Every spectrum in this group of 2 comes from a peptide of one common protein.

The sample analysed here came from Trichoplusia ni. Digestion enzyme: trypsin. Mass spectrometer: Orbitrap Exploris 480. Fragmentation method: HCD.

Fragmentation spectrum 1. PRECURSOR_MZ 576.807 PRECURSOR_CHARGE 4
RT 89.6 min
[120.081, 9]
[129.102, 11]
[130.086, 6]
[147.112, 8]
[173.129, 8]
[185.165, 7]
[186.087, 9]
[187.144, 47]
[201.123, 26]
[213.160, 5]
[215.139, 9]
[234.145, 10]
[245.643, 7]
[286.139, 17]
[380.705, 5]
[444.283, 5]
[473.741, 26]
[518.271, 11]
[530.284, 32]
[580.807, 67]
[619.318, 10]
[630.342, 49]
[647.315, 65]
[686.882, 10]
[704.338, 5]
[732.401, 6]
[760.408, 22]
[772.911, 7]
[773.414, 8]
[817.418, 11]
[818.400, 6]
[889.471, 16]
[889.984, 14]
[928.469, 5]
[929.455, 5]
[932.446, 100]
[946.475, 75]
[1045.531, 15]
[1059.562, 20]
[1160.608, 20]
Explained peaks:
* 147.11 = y1
* 234.15 = y2
* 444.28 = y4
* 946.48 = y8
* 473.74 = y8++
* 1059.56 = y9
* 530.28 = y9++
* 1160.61 = y10
* 580.81 = y10++
* 630.34 = y11++
* 686.88 = y12++
* 518.27 = b4
* 647.32 = b5
* 380.71 = b6++
* 817.42 = b7
* 932.45 = b8
* 1045.53 = b9
* 129.10 = y1-H2O
* 130.09 = y1-NH3
* 928.47 = y8-H2O
* 929.46 = y8-NH3
* 619.32 = a5
* 173.13 = internal VT-CO
* 185.17 = internal IV-CO
* 187.14 = internal TI-CO
* 201.12 = internal VT
* 213.16 = internal IV
* 215.14 = internal TI
* 286.14 = internal LGD
* 120.08 = F immonium
What it could be: {"FRDVELGDIVTIGEC(cam)RPLSK": "99%"}

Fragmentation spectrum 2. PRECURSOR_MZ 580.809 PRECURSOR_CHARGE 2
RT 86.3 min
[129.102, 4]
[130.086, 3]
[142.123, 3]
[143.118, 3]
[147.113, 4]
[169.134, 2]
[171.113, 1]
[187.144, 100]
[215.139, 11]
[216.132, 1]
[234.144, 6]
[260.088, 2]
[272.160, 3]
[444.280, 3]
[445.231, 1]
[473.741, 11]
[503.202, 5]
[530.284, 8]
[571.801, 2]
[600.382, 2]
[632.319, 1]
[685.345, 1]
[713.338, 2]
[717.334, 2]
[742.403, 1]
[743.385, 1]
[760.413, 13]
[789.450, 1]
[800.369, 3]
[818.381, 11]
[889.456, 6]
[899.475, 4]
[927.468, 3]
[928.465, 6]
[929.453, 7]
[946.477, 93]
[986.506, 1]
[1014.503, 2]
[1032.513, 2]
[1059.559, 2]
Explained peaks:
* 147.11 = y1
* 234.14 = y2
* 444.28 = y4
* 600.38 = y5
* 760.41 = y6
* 889.46 = y7
* 445.23 = y7++
* 946.48 = y8
* 473.74 = y8++
* 1059.56 = y9
* 530.28 = y9++
* 215.14 = b2
* 272.16 = b3
* 717.33 = b6
* 927.47 = b8
* 1014.50 = b9
* 129.10 = y1-H2O
* 130.09 = y1-NH3
* 216.13 = y2-H2O
* 742.40 = y6-H2O
* 743.39 = y6-NH3
* 928.47 = y8-H2O
* 929.45 = y8-NH3
* 187.14 = a2
* 899.48 = a8
* 986.51 = a9
* 571.80 = parent-H2O++
* 143.12 = internal IG-CO
* 171.11 = internal IG
* 503.20 = internal GEC(cam)R
What it could be: {"TIGEC(cam)RPLSK": "99%"}

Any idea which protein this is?
Small ribosomal subunit protein uS17 (LOC113499276, A0A7E5W4F0).

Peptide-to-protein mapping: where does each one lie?
FRDVELGDIVTIGECRPLSK (115-134), TIGECRPLSK (125-134).

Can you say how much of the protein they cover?
13% of the protein: 20 of 156 residues.